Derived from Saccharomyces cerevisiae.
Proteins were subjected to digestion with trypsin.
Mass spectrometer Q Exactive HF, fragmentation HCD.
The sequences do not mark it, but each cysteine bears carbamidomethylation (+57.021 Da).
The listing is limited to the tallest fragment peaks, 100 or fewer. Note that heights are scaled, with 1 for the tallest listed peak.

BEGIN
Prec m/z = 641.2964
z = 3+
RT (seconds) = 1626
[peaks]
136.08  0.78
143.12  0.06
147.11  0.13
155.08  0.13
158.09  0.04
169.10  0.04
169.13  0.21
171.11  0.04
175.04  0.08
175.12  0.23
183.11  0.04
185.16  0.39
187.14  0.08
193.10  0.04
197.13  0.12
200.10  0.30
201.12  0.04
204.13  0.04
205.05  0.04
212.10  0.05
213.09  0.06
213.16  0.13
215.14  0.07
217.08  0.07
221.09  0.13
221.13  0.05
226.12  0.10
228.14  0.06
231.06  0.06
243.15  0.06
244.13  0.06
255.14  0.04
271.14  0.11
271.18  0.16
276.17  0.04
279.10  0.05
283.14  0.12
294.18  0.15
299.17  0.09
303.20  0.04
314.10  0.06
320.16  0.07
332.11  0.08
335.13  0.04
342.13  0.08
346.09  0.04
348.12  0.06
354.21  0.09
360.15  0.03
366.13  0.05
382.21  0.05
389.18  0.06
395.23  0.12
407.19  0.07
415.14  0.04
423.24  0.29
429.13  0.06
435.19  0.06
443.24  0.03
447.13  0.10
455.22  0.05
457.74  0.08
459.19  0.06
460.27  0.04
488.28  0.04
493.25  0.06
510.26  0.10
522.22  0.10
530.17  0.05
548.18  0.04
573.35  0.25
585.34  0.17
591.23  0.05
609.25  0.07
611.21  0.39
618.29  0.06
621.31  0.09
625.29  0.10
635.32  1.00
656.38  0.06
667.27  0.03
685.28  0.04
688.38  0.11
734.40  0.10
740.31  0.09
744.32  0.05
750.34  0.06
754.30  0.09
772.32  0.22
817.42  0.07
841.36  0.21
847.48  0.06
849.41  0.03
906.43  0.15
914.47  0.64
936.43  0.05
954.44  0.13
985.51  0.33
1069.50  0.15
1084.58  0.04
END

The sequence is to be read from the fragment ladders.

Precursor m/z = 641.2964, charge = 3+, neutral mass = 1920.867 Da.

Reading from the C-terminal end, the y series starts at water plus a proton (19.018):
y1 147.11: +128.09 = K
y2 294.18: +147.07 = F
y3 395.23: +101.05 = T
y4 510.26: +115.03 = D
y5 625.29: +115.03 = D
y6 740.31: +115.02 = D
y7 841.36: +101.05 = T
y8 954.44: +113.08 = L/I
Subtracting the last y ion from MH+: 967.43 = an unassigned stretch

b ions: N-terminus first, starting mass one proton (1.007):
b2 244.13: +243.12 = a mass that would fit D + K, or R + S
b3 407.19: +163.06 = Y
b4 522.22: +115.03 = D
b5 609.25: +87.03 = S
b6 772.32: +163.07 = Y

From b 772.32, y 954.44 and the neutral mass: 196.12 = a mass that would fit P + V

The steps fix <gap 243.12>YDSY<gap 196.12>LTDDDTFK, where a mass stands for residues that they leave open. L is written for L/I.

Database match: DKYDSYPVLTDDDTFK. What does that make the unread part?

243.12 Da is DK, whose residues add up to 243.122.
196.12 Da is PV, whose residues add up to 196.121.
Calculated mass 1920.863 Da; observed 1920.867 Da.

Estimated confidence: 0.99
Assignments: {"immonium Y": 136.08, "b6": 772.32, "y7": 841.36, "y2": 294.18, "y1": 147.11, "y8": 954.44, "y3": 395.23, "y5": 625.29, "b2-18": 226.12, "b4": 522.22, "internal-TDDD": 447.13, "y4": 510.26, "y6": 740.31, "b6-18": 754.30, "internal-TDD": 332.11, "b5": 609.25, "b3": 407.19, "b7(2+)": 435.19, "b2": 244.13, "internal-YDS-18": 348.12, "internal-TDD-18": 314.10, "b3-18": 389.18, "y8-18": 936.43, "internal-YDS": 366.13, "a6": 744.32, "internal-DDD": 346.09, "y2-18": 276.17}